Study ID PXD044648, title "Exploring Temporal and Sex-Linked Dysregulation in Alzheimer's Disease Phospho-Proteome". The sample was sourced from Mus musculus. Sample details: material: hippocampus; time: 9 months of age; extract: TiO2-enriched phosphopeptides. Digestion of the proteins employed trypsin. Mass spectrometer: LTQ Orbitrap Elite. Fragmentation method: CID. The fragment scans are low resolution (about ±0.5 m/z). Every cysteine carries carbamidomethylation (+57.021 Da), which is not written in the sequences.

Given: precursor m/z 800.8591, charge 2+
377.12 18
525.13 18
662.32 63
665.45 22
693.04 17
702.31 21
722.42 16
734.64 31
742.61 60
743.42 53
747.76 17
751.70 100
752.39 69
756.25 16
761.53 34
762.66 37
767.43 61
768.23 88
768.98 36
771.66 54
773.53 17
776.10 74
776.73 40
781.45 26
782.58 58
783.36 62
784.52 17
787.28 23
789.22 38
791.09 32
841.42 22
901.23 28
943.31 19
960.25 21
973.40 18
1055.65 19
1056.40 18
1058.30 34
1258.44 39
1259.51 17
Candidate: ASLASLDS[Phospho]NPSTTEK
P(correct): 90%
Modifications: phosphorylation on S8; Monoisotopic mass: 1599.7029 Da; Mass error: +0.5 ppm; Bonds covered: 7 of 14; Measured neutral mass: 1599.704 Da
Explained peaks:
y3	377.12
y6	662.32
y7	776.10
y8	943.31
y9	1058.30
y11	1258.44
y12²⁺	665.45
y9-H3PO4	960.25
y14-H2O²⁺	756.25
b6-H2O	525.13
b9-H3PO4	841.42
precursor-H3PO4²⁺	751.70
y11 M+1	1259.51